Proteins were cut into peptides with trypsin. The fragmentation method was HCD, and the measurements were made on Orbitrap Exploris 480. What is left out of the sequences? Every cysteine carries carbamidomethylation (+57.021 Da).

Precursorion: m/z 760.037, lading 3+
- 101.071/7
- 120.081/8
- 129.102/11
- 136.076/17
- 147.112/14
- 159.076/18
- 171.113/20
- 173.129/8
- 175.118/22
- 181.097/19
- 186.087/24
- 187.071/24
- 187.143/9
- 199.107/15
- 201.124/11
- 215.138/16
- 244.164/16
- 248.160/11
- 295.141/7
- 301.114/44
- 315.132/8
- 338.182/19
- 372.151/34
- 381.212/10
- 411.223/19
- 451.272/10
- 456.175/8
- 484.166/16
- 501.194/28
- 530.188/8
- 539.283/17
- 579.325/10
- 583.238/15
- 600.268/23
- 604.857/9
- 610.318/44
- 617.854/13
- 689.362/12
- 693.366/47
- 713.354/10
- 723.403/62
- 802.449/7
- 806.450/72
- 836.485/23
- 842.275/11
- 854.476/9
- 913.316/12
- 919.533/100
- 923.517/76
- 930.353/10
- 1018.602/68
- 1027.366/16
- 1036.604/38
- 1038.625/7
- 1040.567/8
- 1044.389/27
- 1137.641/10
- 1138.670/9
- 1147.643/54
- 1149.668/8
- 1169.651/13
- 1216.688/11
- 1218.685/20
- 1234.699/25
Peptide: ADDNNSNGAANPTLSILAQYTK - 99%
PTMs: none
Calculated monoisotopic mass: 2277.0873 Da
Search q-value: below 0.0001
Neutral mass: 2277.089 Da
Stretches of unproven order: A1-D2, D3-N5, S6-A10
Peak identities: 147.112 = y1, 248.160 = y2, 411.223 = y3, 539.283 = y4, 610.318 = y5, 723.403 = y6, 836.485 = y7, 923.517 = y8, 1036.604 = y9, 1137.641 = y10, 1234.699 = y11, 617.854 = y11 2+, 187.071 = b2, 530.188 = b5, 930.353 = b10, 1044.389 = b11, 129.102 = y1-H2O, 1216.688 = y11-H2O, 1027.366 = b11-NH3, 159.076 = a2, 171.113 = internal PT-CO, 173.129 = internal LS-CO, 181.097 = internal PT-H2O, 186.087 = internal AN, 187.143 = internal TL-CO, 199.107 = internal PT, 201.124 = internal LS, 215.138 = internal TL, 101.071 = imm(Q), 136.076 = imm(Y)
Probable second peptide in the scan: DANAEVILNQLYR [z=2] - 175.118 = y1, 301.114 = b3, 338.182 = y2, 372.151 = b4, 501.194 = b5, 579.325 = y4, 693.366 = y5, 806.450 = y6, 919.533 = y7, 1018.602 = y8, 1147.643 = y9, 1218.685 = y10